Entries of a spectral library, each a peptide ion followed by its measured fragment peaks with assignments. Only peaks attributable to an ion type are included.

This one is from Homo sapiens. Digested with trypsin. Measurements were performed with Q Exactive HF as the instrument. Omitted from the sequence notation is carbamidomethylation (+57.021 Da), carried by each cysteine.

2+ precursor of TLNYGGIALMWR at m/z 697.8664
136.076 ... 136 [immonium Y]
175.119 ... 151 [y1]
187.144 ... 999 [a2]
215.139 ... 357 [b2]
228.134 ... 71 [int. LN]
250.119 ... 244 [int. NY-CO]
278.114 ... 89 [int. NY]
329.183 ... 161 [b3]
344.172 ... 45 [y2-NH3]
361.198 ... 72 [y2]
392.155 ... 51 [int. NYGG]
475.215 ... 70 [b4-NH3]
492.238 ... 125 [b4]
605.324 ... 122 [y4]
676.358 ... 294 [y5]
846.465 ... 192 [y7]
903.486 ... 706 [b9]
1066.545 ... 342 [y9]
1163.553 ... 80 [y10-NH3]
1180.589 ... 326 [y10]
Conf.: almost certain

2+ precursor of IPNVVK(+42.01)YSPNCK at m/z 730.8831
126.091 ... 345 [immonium K(ac)-NH3]
129.102 ... 284 [y1-H2O]
133.043 ... 112 [immonium C(cam)]
147.113 ... 105 [y1]
183.149 ... 657 [a2]
211.143 ... 524 [b2]
307.143 ... 378 [y2]
311.171 ... 999 [int. PNV]
325.186 ... 310 [b3]
372.133 ... 141 [int. PNC]
396.260 ... 246 [a4]
410.240 ... 390 [int. PNVV]
421.185 ... 141 [y3]
424.259 ... 492 [b4]
433.246 ... 123 [int. VK(+42.01)Y]
501.212 ... 221 [y4-NH3]
518.239 ... 956 [y4]
580.343 ... 286 [int. PNVVK(+42.01)]
605.271 ... 759 [y5]
674.339 ... 514 [y11^2]
768.329 ... 672 [y6]
938.436 ... 782 [y7]
1037.505 ... 672 [y8]
1136.565 ... 217 [y9]
1250.616 ... 285 [y10]
Conf.: almost certain